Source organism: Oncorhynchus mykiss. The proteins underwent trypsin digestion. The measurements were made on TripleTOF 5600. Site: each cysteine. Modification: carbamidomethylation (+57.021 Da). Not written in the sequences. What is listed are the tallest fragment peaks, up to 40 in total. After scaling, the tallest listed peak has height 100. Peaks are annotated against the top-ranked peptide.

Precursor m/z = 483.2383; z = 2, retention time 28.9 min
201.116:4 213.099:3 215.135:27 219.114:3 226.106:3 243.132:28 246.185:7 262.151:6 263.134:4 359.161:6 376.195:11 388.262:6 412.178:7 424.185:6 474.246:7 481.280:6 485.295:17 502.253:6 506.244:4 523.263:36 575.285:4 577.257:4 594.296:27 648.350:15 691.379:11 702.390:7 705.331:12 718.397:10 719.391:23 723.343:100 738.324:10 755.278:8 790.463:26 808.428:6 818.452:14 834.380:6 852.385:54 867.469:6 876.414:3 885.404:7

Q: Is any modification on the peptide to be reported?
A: No, none to report.

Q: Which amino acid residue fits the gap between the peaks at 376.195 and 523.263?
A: Gap: 147.068 | Match: phenylalanine (F) | Residue mass: 147.068

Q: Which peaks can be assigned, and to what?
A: 723.343 y6; 852.385 y7; 523.263 y4; 243.132 b2; 594.296 y5; 215.135 a2; 705.331 y6-H2O; 376.195 y3; 834.380 y7-H2O; 262.151 y2; 506.244 y4-NH3; 219.114 int(AF)

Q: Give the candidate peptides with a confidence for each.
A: LEEAFNSR
ID confidence: high

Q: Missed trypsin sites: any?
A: It has none.

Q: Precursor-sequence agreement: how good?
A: A theoretical m/z of 483.2380 puts the error at +0.7 ppm.